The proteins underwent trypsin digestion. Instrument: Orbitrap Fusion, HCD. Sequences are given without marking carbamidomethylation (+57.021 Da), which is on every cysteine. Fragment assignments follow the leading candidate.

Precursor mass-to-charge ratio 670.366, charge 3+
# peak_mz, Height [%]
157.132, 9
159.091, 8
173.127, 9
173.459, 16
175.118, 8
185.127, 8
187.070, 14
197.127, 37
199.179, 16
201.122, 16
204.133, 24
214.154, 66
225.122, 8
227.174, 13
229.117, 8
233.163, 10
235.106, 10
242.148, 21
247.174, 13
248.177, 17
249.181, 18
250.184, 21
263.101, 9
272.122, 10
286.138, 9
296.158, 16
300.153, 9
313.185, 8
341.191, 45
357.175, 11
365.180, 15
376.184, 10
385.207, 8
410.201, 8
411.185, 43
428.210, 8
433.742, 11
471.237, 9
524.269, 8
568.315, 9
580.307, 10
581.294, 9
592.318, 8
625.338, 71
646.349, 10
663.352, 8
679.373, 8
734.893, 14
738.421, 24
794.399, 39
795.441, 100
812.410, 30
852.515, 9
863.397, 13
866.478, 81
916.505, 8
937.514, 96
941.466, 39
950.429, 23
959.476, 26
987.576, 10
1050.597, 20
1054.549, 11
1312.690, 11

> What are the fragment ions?
m/z 795.441: y8+
m/z 937.514: y10+
m/z 866.478: y9+
m/z 625.338: y6+
m/z 214.154: a3+
m/z 341.191: y3+
m/z 941.466: b10-H2O+
m/z 794.399: b9-H2O+
m/z 812.410: b9+
m/z 959.476: b10+
m/z 204.133: y2+
m/z 738.421: y7+
m/z 242.148: b3+
m/z 1050.597: y11+
m/z 201.122: int(DL-CO)
m/z 187.070: int(AD)
m/z 734.893: y15++
m/z 1312.690: y13+
m/z 357.175: int(AVAD)
m/z 1054.549: b11-H2O+
m/z 433.742: y9++
m/z 580.307: b7-H2O+
m/z 272.122: int(GVD)
m/z 376.184: int(DFL)
m/z 235.106: int(DF-CO)
m/z 263.101: int(DF)
m/z 568.315: y5+
m/z 157.132: int(LA-CO)
m/z 286.138: int(VAD)
m/z 300.153: int(ADL)
m/z 385.207: int(DLGV)
m/z 679.373: b8-H2O+
m/z 428.210: b5+
m/z 313.185: b4+
m/z 185.127: int(LA)
m/z 229.117: int(DL)
m/z 410.201: b5-H2O+

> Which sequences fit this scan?
AAVADLGVDFLAAGIGNIHGK (0.99)